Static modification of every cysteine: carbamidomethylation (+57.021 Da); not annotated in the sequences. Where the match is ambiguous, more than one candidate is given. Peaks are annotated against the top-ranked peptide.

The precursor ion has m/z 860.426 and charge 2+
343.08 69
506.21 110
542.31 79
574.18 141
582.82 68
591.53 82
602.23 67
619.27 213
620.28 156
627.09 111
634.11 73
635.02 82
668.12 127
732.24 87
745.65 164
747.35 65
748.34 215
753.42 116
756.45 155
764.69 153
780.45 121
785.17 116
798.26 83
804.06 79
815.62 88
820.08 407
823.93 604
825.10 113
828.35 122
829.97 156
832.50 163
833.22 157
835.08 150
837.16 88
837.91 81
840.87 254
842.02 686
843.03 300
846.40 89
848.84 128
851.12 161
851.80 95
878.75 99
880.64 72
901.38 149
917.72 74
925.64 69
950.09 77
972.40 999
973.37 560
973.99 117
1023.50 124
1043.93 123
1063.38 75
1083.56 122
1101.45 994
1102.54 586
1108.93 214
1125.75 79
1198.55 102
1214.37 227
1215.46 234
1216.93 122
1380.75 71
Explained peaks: y6 at 747.35, y8 at 972.40, y9 at 1101.45, y12²⁺ at 753.42, b3 at 343.08, b4 at 506.21, b5 at 619.27, b6 at 748.34, y9-H2O²⁺ at 542.31, b5-NH3 at 602.23, b7-NH3 at 828.35, y9+i at 1102.54
Rank 1: VDQYIEPQEQETIK, 99%
Formula: C75H118N18O28
Explained intensity: 31%
Bond coverage: 6 of 13
Protein's organism: Ceratopteris richardii
Observed mass: 1718.837 Da
Order not shown by the fragments: V1-D2, P7-Q8, E9-K14

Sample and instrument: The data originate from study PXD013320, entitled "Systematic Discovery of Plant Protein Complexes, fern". Sampled organism(s): Ceratopteris richardii. Experimental condition: run type: fraction series; material: frond extract; extract: native extract, size exclusion chromatography. Proteolysis: trypsin. What were the spectra measured on? Orbitrap Fusion. Fragment tolerance: 0.5 m/z.